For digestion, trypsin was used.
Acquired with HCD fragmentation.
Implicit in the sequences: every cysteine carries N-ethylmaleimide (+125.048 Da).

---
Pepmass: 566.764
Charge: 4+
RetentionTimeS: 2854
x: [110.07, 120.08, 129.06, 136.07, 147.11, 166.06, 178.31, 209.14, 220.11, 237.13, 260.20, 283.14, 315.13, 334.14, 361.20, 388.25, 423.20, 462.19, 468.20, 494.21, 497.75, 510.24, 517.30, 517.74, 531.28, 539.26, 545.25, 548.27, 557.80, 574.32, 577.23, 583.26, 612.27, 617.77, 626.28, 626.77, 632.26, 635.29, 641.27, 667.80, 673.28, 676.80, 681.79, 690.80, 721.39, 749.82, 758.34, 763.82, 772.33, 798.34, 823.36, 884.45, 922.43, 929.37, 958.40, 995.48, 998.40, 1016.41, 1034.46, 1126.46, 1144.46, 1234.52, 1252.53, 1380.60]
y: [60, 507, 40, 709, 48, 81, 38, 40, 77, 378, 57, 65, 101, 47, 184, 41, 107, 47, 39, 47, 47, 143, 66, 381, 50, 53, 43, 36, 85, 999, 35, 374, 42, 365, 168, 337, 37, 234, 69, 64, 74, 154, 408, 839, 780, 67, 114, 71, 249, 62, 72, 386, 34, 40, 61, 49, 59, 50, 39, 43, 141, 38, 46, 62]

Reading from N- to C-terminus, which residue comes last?
Lysine (K)

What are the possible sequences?
VHGEPERNDMSQYFGEQLK
Reliability: 0.99

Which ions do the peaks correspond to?
imm H = 110.07 | imm F = 120.08 | imm Y = 136.07 | y1 = 147.11 | a2 = 209.14 | b2 = 237.13 | y2 = 260.20 | int(GEQ) = 315.13 | int(FGE) = 334.14 | y6^2 = 361.20 | y3 = 388.25 | b4 = 423.20 | int(FGEQ) = 462.19 | y8-18^2 = 497.75 | y4 = 517.30 | b9^2 = 517.74 | y5 = 574.32 | b10^2 = 583.26 | int(PERND) = 612.27 | b11-18^2 = 617.77 | b11^2 = 626.77 | b12-18^2 = 681.79 | b12^2 = 690.80 | y6 = 721.39 | b13-17^2 = 763.82 | b13^2 = 772.33 | y7 = 884.45 | y8-17 = 995.48 | b9 = 1034.46 | b11-18 = 1234.52 | b11 = 1252.53 | b12 = 1380.60

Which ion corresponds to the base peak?
Identity of m/z 574.32: y5 - the last 5 residues (GEQLK), charge 1+.

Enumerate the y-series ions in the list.
y1, y2, y3, y4, y5, y6 and y7.